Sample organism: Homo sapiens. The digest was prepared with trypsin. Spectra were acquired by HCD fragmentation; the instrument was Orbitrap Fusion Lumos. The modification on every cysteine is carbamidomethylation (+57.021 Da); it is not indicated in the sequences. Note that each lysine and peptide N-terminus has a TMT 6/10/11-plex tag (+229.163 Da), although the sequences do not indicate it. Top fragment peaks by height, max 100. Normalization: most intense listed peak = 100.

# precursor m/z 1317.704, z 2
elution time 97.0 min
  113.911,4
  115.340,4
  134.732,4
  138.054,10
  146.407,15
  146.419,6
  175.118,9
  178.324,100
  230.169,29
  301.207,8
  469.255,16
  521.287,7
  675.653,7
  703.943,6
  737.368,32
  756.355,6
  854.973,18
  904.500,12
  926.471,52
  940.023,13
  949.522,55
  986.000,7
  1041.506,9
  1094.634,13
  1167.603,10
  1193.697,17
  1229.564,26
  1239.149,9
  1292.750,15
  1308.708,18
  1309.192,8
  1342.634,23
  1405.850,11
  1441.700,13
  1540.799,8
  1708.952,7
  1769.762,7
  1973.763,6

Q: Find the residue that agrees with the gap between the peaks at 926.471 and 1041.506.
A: Peak-to-peak difference 115.035; matches aspartate (D), residue mass 115.027.

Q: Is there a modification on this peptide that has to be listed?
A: No modifications to list.

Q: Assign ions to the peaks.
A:
mz,ion
175.118,y1 +R
469.255,y3 +FF
756.355,y6 +ASE
926.471,y8 +VA
1041.506,y9 +D
1229.564,y11 +GM
1342.634,y12 +I
1441.700,y13 +V
1540.799,y14 +V
949.522,y15(2+) +K
1167.603,y19(2+)
301.207,b1 +A
521.287,b3 +GY
737.368,b5 +TD
1094.634,b6 +K
1193.697,b7 +V
1292.750,b8 +V
1405.850,b9 +I
1708.952,b12 +GMD
854.973,b12(2+)
904.500,b13(2+) +V
940.023,b14(2+) +A
1308.708,precursor-18(2+)
1309.192,precursor-17(2+)
230.169,intact tag

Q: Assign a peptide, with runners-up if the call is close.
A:
1. AGYTDKVVIGMDVAASEFFR (prob. 99%)